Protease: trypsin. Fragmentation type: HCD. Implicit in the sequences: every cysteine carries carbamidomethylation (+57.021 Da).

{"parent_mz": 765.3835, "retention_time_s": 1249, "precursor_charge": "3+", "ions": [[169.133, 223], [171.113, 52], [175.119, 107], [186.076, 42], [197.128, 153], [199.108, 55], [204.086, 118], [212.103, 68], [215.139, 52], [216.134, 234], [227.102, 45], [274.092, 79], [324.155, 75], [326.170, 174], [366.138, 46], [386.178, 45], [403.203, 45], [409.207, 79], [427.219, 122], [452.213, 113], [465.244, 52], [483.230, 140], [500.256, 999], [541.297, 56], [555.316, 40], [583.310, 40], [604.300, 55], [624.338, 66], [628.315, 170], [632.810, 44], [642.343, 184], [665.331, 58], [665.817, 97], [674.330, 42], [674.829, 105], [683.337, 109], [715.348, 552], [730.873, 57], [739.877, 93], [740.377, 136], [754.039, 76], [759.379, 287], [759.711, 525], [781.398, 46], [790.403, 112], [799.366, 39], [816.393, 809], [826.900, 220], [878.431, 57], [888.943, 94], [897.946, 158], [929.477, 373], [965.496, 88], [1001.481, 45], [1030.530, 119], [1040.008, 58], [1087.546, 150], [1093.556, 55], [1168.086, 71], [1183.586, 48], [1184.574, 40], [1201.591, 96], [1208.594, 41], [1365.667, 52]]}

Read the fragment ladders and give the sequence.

The precursor is at m/z 765.3835, its charge is 3+, and its neutral mass is 2293.129 Da.

The y-ion series, read from the C-terminus, with a start of 19.018 (water plus a proton):
y1 175.119: +156.101 = R
y3 403.203: +228.084 = tentatively M + P, or N + N, order unknown
y4 500.256: +97.053 = P
y5 628.315: +128.059 = Q
y6 715.348: +87.033 = S
y7 816.393: +101.045 = T
y8 929.477: +113.084 = L/I
y9 1030.530: +101.053 = T
y10 1087.546: +57.016 = G
y11 1201.591: +114.045 = N
Remaining mass between the last y ion and MH+: 1092.54 = a gap, not read here

The b series is read from the N-terminus and starts from a proton (1.007):
b2 216.134: +215.127 = tentatively K + S, order unknown
b? 541.297: +325.163 = a gap, not read here
b? 642.343: +101.046 = T
b? 965.496: +323.153 = tentatively H + W, order unknown
b? 1093.556: +128.060 = Q
b? 1365.667: +272.111 = a gap, not read here

Together the steps give <215.127><325.163>T<323.153>QNGTLTSQP<228.084>R, with each open stretch written as its mass. Any L could be I.

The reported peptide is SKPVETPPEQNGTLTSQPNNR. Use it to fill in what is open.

SK weighs 215.127, for the gap of 215.127.
PVE weighs 325.164, for the gap of 325.163.
PPE weighs 323.148, for the gap of 323.153.
NN weighs 228.086, for the gap of 228.084.
Its calculated mass is 2293.130 Da, and the precursor gives 2293.129.

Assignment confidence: very strong, 99%
Fragment annotation:
mz,ion
175.119,y1
403.203,y3
500.256,y4
628.315,y5
715.348,y6
816.393,y7
929.477,y8
465.244,y8^2
1030.530,y9
1087.546,y10
1201.591,y11
665.331,y12^2
826.900,y15^2
1040.008,y19^2
216.134,b2
541.297,b5
642.343,b6
965.496,b9
1093.556,b10
604.300,b11^2
632.810,b12^2
1365.667,b13
683.337,b13^2
739.877,b14^2
790.403,b15^2
897.946,b17^2
386.178,y3-NH3
483.230,y4-NH3
799.366,y7-NH3
1183.586,y11-H2O
1184.574,y11-NH3
199.108,b2-NH3
624.338,b6-H2O
674.330,b13-H2O^2
674.829,b13-NH3^2
730.873,b14-H2O^2
781.398,b15-H2O^2
888.943,b17-H2O^2
759.379,precursor-H2O^3
759.711,precursor-NH3^3
169.133,PV-CO internal
197.128,PV internal
212.103,PN internal
215.139,TL internal
227.102,PE internal
324.155,PPE internal
326.170,PVE internal
427.219,PVET internal
452.213,PPEQ internal
740.377,b14^2 M+1